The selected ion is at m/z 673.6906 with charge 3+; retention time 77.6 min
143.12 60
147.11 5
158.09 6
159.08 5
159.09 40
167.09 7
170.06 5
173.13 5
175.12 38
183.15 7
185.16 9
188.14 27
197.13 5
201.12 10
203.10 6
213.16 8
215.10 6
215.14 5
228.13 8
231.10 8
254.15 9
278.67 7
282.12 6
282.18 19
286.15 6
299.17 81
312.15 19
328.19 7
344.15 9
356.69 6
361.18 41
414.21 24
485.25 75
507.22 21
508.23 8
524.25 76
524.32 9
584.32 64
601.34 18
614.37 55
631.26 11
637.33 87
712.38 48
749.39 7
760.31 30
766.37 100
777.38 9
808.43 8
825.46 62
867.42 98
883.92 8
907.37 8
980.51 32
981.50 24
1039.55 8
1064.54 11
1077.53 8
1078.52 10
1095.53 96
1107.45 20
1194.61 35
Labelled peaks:
175.12 → y1 +R
361.18 → y3 +GE
524.25 → y4 +Y
637.33 → y5 +I
766.37 → y6 +E
867.42 → y7 +T
980.51 → y8 +L
1095.53 → y9 +D
1194.61 → y10 +V
299.17 → b2 +[+57.0215]-LQ
485.25 → b3 +W
584.32 → b4 +V
712.38 → b5 +Q
825.46 → b6 +L
1039.55 → b8 +VD
158.09 → y1-NH3
286.15 → y2-H2O
344.15 → y3-NH3
507.22 → y4-NH3
1077.53 → y9-H2O
1078.52 → y9-NH3
808.43 → b6-NH3
143.12 → a1
185.16 → int LV-CO
197.13 → int LT-H2O
203.10 → int TE-CO
213.16 → int LV
215.10 → int VD
215.14 → int LT
228.13 → int VQ
231.10 → int TE
328.19 → int LVD
414.21 → int QWV
159.09 → imm. W
Match: [+57.0215]-LQWVQLVDLTEIYGER - medium, 70%
Neutral mass: 2018.050 Da

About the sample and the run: The biological source of the sample is Homo sapiens. Conditions of this sample: strain: HEK293T; material: cells; treatment: paclitaxel (mitotic arrest); time: mitosis; medium: DMEM with 10% fetal bovine serum; extract: anti-FLAG immunoprecipitation, in-gel digest. Digestion enzyme: trypsin. The mass spectrometer used was Q Exactive HF, with HCD as the fragmentation method.